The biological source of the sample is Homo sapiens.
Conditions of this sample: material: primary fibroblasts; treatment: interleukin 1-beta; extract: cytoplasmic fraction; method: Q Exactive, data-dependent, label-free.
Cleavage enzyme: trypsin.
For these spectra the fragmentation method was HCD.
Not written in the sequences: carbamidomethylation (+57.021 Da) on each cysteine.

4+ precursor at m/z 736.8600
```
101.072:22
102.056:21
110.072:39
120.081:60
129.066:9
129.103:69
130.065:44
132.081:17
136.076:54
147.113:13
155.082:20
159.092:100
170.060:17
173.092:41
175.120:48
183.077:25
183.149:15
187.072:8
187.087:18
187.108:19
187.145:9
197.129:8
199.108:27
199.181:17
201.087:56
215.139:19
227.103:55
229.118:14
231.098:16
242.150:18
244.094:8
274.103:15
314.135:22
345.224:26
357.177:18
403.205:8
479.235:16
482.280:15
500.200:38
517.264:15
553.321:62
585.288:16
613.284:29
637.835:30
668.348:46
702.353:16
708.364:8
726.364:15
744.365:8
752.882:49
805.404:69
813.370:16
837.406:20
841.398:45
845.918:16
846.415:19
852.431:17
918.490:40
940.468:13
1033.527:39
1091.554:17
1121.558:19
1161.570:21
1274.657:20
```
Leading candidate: EALPESGELLDVWTELQDIHDAHGLR at M+1 [high]
Theoretical neutral mass: 2942.4410 Da | Share of listed intensity explained: 68% | Bond coverage: 15 of 25 | Taxon: Homo sapiens
Fragment ions:
```
101.072:22 [Q immonium]
102.056:21 [a1]
110.072:39 [H immonium]
120.081:60 [?]
129.066:9 [?]
129.103:69 [?]
130.065:44 [?]
132.081:17 [?]
136.076:54 [?]
147.113:13 [?]
155.082:20 [?]
159.092:100 [W immonium]
170.060:17 [?]
173.092:41 [a2]
175.120:48 [y1]
183.077:25 [b2-H2O]
183.149:15 [?]
187.072:8 [internal GE]
187.087:18 [?]
187.108:19 [?]
187.145:9 [?]
197.129:8 [?]
199.108:27 [internal PE-CO]
199.181:17 [?]
201.087:56 [b2]
215.139:19 [?]
227.103:55 [internal PE]
229.118:14 [internal LD]
231.098:16 [internal TE]
242.150:18 [internal LQ]
244.094:8 [internal QD]
274.103:15 [internal ESG]
314.135:22 [internal PES]
345.224:26 [y3]
357.177:18 [internal LQD]
403.205:8 [y7^2+]
479.235:16 [?]
482.280:15 [y4]
500.200:38 [internal PESGE]
517.264:15 [y9^2+]
553.321:62 [y5]
585.288:16 [?]
613.284:29 [internal PESGEL]
637.835:30 [y11^2+]
668.348:46 [y6]
702.353:16 [y12^2+]
708.364:8 [?]
726.364:15 [?]
744.365:8 [y13-NH3^2+]
752.882:49 [y13^2+]
805.404:69 [y7]
813.370:16 [b8]
837.406:20 [y14-NH3^2+]
841.398:45 [?]
845.918:16 [y14^2+]
846.415:19 [y14^2+ isotope]
852.431:17 [?]
918.490:40 [y8]
940.468:13 [?]
1033.527:39 [y9]
1091.554:17 [?]
1121.558:19 [y19-H2O^2+]
1161.570:21 [y10]
1274.657:20 [y11]
```